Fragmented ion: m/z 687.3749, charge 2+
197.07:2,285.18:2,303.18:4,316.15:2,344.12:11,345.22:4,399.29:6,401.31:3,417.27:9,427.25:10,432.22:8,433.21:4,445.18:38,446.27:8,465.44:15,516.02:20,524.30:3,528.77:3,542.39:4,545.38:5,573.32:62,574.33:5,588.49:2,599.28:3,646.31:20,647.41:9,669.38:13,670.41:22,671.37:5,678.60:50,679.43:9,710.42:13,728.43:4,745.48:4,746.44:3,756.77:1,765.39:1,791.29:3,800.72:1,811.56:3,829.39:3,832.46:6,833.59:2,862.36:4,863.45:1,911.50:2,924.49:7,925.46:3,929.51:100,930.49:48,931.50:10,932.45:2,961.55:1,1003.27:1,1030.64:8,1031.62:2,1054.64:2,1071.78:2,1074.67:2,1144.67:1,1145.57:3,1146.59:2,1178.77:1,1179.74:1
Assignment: [Delta:H(2)C(2)]-LGFTPSVTIEQR, strong, 85% / anything else, very weak, 15%
Calculated monoisotopic mass: 1372.7351 Da
Intensity explained: 69%
Bond coverage: 9 of 11
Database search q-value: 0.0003
Measured neutral mass: 1372.735 Da
Order taken from the database: L1-G2, Q11-R12
Explained peaks: 197.07 b2; 285.18 y2-H2O; 303.18 y2; 316.15 a3; 344.12 b3; 417.27 a4; 427.25 b4-H2O; 432.22 y3; 445.18 b4; 446.27 b4 iso1; 465.44 y8 2+; 516.02 y9 2+; 524.30 b5-H2O; 542.39 b5; 545.38 y4; 646.31 y5; 647.41 y5 iso1; 678.60 precursor-H2O 2+; 710.42 b7-H2O; 745.48 y6; 811.56 b8-H2O; 829.39 b8; 832.46 y7; 833.59 y7 iso1; 911.50 y8-H2O; 924.49 b9-H2O; 925.46 b9-H2O iso1; 929.51 y8; 930.49 y8 iso1; 1030.64 y9; 1031.62 y9 iso1

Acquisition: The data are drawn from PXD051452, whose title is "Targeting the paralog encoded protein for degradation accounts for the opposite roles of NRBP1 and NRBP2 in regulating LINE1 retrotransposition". Sample: Homo sapiens. Recorded for this sample: strain: MCF-7; material: cells; extract: immunoprecipitate, in-gel trypsin digest. Proteins were subjected to digestion with trypsin. Expect fragment mass errors of up to 0.5 m/z.